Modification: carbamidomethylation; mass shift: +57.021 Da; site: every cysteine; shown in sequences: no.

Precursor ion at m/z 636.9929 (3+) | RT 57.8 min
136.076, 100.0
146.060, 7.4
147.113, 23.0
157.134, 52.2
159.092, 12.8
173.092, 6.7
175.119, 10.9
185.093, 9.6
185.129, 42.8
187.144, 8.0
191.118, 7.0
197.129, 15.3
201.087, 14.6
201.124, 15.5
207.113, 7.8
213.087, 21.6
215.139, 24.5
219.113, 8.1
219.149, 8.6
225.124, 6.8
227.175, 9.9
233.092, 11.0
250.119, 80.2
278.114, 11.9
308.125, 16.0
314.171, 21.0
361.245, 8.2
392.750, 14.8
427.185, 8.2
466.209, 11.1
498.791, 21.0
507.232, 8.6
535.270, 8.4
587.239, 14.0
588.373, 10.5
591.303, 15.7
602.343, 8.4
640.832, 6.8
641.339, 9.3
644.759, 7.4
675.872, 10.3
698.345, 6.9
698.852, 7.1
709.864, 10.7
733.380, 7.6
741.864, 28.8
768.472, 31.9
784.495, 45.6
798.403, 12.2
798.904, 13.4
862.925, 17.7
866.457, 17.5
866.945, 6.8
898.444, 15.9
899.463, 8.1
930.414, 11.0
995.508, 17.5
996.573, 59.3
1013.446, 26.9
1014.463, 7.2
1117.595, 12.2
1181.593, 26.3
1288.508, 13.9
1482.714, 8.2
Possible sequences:
  LAEISDVWEEM(ox)KTTLK [99%]
Mods: oxidation on M11
Molecular formula: C84H137N19O29S
Precursor error: +1.0 ppm
Explained intensity: 33%
Bond coverage: 10 of 15
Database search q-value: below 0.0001
Measured neutral mass: 1907.957 Da
Residues the ladder does not order: E9-T13, T14-L15
Peak annotations: 147.113 is y1, 361.245 is y3, 995.508 is y8, 1181.593 is y9, 591.303 is y9++, 640.832 is y10++, 698.345 is y11++, 1482.714 is y12, 741.864 is y12++, 798.403 is y13++, 862.925 is y14++, 898.444 is y15++, 185.129 is b2, 314.171 is b3, 1117.595 is y9-CH4SO, 709.864 is y12-CH4SO++, 157.134 is a2, 159.092 is Imm-W, 641.339 is y10++ isotope, 698.852 is y11++ isotope, 798.904 is y13++ isotope

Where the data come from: The study's record names Homo sapiens and Mus musculus. Sample details: strain: hiPSC-derived induced neurons; material: induced neurons; time: 3 weeks; extract: postsynaptic density fraction. Peptides were generated by digestion with trypsin. Spectra from Q Exactive, fragmentation method HCD.